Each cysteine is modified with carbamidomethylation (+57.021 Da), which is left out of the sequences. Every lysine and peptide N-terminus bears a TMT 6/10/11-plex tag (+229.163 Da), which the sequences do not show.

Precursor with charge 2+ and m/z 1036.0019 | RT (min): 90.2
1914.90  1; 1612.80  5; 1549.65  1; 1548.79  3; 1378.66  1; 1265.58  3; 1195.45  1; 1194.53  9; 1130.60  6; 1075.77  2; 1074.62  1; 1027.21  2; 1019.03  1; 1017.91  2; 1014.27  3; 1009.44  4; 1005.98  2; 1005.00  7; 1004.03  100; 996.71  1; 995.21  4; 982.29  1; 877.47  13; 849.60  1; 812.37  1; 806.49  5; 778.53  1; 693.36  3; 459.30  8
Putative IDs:
1) GGDYALAPGSQSSEM[Oxidation]SLR (confidence 90%)
Modified residues: oxidation on M15
Molecular formula: C83[13C]4H140N23[15N]O32S
Theoretical neutral mass: 2069.9891 Da
Bond coverage: 4 of 17
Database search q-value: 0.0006
Precursor neutral mass: 2069.989 Da
Residues the ladder does not order: G1-D3, Y4-A5, P8-R18
Matched peaks:
* 459.30 = b3
* 693.36 = b5
* 806.49 = b6
* 877.47 = b7
* 1027.21 = prec-H2O 2+
* 1194.53 = y11
* 1195.45 = y11 iso1
* 1265.58 = y12
* 1378.66 = y13
* 1612.80 = y15

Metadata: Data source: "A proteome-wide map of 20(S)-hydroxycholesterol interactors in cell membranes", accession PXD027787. The material is from Mus musculus. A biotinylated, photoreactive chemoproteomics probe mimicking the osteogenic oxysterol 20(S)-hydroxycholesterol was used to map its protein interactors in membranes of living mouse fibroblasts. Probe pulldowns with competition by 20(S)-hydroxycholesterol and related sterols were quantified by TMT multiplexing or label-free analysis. Conditions of this sample: strain: NIH3T3; material: cell lysate; extract: biotinylated 20(S)-hydroxycholesterol probe pulldown; method: TMT6plex labelling, real-time search. Proteolytic enzyme: trypsin. The data were collected using CID fragmentation. Fragments were measured at unit resolution, so match them within 0.5 m/z.